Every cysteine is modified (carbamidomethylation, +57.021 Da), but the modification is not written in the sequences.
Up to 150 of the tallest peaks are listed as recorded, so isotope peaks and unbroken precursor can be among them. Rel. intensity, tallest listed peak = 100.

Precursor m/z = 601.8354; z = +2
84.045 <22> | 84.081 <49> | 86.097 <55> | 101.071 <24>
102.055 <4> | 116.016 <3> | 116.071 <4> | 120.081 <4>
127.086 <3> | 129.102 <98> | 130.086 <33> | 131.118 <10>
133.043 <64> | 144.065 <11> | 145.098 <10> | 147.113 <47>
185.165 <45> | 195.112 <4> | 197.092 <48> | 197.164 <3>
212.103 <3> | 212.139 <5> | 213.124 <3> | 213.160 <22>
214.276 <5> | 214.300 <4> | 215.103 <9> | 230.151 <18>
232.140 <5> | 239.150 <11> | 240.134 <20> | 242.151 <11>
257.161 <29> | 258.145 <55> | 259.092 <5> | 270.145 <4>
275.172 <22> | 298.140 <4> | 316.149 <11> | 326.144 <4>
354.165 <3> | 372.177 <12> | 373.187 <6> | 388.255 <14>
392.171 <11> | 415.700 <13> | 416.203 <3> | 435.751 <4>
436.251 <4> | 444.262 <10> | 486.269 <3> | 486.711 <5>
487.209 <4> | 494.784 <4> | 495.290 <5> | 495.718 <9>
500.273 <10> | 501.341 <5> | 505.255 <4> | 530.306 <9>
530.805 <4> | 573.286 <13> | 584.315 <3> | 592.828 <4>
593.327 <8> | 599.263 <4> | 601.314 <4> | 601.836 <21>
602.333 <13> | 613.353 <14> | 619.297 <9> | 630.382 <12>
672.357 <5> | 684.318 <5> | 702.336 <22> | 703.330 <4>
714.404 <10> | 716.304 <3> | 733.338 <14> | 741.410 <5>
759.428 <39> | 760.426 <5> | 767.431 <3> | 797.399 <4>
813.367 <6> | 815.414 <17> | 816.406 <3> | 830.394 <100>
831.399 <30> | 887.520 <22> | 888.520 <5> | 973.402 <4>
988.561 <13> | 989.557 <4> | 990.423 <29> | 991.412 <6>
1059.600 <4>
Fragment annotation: 84.045 (Imm-E-H2O); 84.081 (Imm-K-NH3); 86.097 (Imm-L/I); 101.071 (Imm-Q); 102.055 (Imm-E); 116.071 (a1); 129.102 (y1-H2O); 130.086 (y1-NH3); 144.065 (b1); 147.113 (y1); 197.092 (b2-H2O); 212.139 (internal TK-H2O); 215.103 (b2); 230.151 (internal TK); 242.151 (internal LQ); 257.161 (y2-H2O); 258.145 (y2-NH3); 259.092 (internal EE); 275.172 (y2); 298.140 (b3-H2O); 316.149 (b3); 354.165 (internal EEL-H2O); 372.177 (internal EEL); 388.255 (y3); 435.751 (y7-NH3^2); 436.251 (y7-NH3^2 M+1); 444.262 (y7^2); 486.269 (y8-NH3^2); 494.784 (y8^2); 495.290 (y8^2 M+1); 500.273 (internal KEEL); 501.341 (y4); 530.306 (y9^2); 530.805 (y9^2 M+1); 573.286 (b5); 592.828 (precursor-H2O^2); 593.327 (precursor-NH3^2); 601.836 (precursor^2); 602.333 (precursor^2 M+1); 613.353 (y5-NH3); 630.382 (y5); 684.318 (b6-H2O); 702.336 (b6); 741.410 (y6-H2O); 759.428 (y6); 760.426 (y6 M+1); 797.399 (b7-H2O); 815.414 (b7); 887.520 (y7); 888.520 (y7 M+1); 988.561 (y8); 989.557 (y8 M+1); 1059.600 (y9)
Assignment: [+42.0106]-TATKEELLQK
Confidence: 0.99
Formula: C52H91N13O19
Calculated monoisotopic mass: 1201.6554 Da
Error: +0.7 ppm
Bond coverage: 9 of 9
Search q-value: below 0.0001
Measured neutral mass: 1201.656 Da

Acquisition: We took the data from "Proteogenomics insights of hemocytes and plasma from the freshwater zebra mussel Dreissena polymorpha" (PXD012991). This one is from Dreissena polymorpha. The sample was digested using trypsin. For these measurements the instrument was Q Exactive.